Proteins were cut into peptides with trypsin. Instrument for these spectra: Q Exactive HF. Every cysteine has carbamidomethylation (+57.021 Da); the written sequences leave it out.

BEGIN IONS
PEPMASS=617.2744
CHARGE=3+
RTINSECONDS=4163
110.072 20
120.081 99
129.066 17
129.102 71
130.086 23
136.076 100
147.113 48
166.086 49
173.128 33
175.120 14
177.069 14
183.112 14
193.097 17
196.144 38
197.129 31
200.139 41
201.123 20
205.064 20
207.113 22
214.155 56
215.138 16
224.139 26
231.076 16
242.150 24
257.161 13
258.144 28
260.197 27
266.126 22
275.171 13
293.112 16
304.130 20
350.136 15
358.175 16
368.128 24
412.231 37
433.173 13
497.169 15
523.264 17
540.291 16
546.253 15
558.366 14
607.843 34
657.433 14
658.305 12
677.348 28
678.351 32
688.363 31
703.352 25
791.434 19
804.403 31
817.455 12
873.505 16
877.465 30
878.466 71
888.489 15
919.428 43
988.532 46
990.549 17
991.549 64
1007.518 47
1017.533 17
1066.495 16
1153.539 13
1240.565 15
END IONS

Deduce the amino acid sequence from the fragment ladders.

With a charge of 3+, the precursor at m/z 617.2744 amounts to 1848.801 Da as a neutral molecule.

Starting from water plus a proton (19.018), the y series reads from the C-terminus:
y1 147.113: +128.095 = K
y2 275.171: +128.058 = Q
y3 412.231: +137.060 = H
y4 540.291: +128.060 = Q
y5 703.352: +163.061 = Y
y6 804.403: +101.051 = T
y7 919.428: +115.025 = D
y8 1066.495: +147.067 = F
y9 1153.539: +87.044 = S
y10 1240.565: +87.026 = S
Going from the last y ion to the whole peptide (MH+): 609.24 = an unassigned stretch

Stepping through the b ions from the N-terminus, beginning from a proton (1.007):
b2 205.064: +204.057 = a gap consistent with G + M(+15.99)
b3 368.128: +163.064 = Y
b4 497.169: +129.041 = E

Across the two ladders, b 497.169 to the complement of y 1240.565: 113.08 = L/I

These steps get as far as <gap 204.057>YELSSFDTYQHQK, leaving the gaps open. Mass does not tell L from I, so L stands for either.

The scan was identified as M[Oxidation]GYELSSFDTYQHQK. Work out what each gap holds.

204.057 = M[Oxidation]G (calculated 204.057)
Its calculated mass is 1848.799 Da, and the precursor gives 1848.801.

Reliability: 99%
Peaks accounted for: 110.072 [Imm-H]; 120.081 [Imm-F]; 129.102 [y1-H2O]; 130.086 [y1-NH3]; 136.076 [Imm-Y]; 147.113 [y1]; 177.069 [a2]; 205.064 [b2]; 257.161 [y2-H2O]; 258.144 [y2-NH3]; 275.171 [y2]; 304.130 [b3-CH4SO]; 350.136 [internal-GYE]; 368.128 [b3]; 412.231 [y3]; 433.173 [b4-CH4SO]; 497.169 [b4]; 523.264 [y4-NH3]; 540.291 [y4]; 546.253 [b5-CH4SO]; 703.352 [y5]; 804.403 [y6]; 919.428 [y7]; 1066.495 [y8]; 1153.539 [y9]; 1240.565 [y10]
Apparently also in the isolation window: VM[Oxidation]DSEVGQILK [z=2] - 260.197 [y2]; 558.366 [y5]; 657.433 [y6]; 873.505 [y8]; 988.532 [y9]